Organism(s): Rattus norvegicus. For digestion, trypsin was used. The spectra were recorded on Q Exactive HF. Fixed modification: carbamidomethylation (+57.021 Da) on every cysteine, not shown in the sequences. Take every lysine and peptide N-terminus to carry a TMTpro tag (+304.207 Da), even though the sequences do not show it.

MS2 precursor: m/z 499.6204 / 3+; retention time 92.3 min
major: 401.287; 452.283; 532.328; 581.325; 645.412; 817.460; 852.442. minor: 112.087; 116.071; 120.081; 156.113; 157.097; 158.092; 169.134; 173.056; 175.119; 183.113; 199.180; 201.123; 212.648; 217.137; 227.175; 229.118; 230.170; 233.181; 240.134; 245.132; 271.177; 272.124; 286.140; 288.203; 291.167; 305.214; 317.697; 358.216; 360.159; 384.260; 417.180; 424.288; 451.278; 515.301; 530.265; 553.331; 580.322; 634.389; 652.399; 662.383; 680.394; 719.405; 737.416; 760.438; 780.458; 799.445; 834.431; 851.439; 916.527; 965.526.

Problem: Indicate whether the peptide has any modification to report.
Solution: Modifications to report: none.

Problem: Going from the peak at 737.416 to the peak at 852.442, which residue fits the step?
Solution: The difference is 115.026, which corresponds to aspartate (D), residue mass 115.027.

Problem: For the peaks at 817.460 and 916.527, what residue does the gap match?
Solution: Subtraction gives 99.067, which matches the residue mass of valine (V) (99.068).

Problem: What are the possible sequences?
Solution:
1. FEVGDIMLIR: 99%

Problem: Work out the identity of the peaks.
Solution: b2 581.325, y4 532.328, y7 817.460, b5 852.442, b1 452.283, y5 645.412, y3 401.287, y1 175.119, y6 760.438, a2 553.331, b3 680.394, y2 288.203, internal-IM-CO 217.137, y2-NH3 271.177, internal-IM 245.132, a1 424.288, internal-EV-CO 201.123, b4 737.416, cleaved tag 305.214, internal-EVG 286.140, y8 916.527, y3-NH3 384.260, imm(F) 120.081, internal-VGD 272.124, b6 965.526, internal-LI-CO 199.180, y7-H2O 799.445, a3 652.399, b5-H2O 834.431, y4-NH3 515.301, internal-GDIM 417.180, y1-NH3 158.092, internal-IML 358.216, internal-LI 227.175, internal-GD 173.056, internal-EV 229.118, internal-DIM 360.159, b3-H2O 662.383, internal-VG 157.097, imm(R-NH3) 112.087, b4-H2O 719.405

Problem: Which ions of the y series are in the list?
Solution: y1, y2, y3, y4, y5, y6, y7 and y8.

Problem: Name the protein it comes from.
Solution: Purine nucleoside phosphorylase (Pnp, P85973), residues 124 to 133.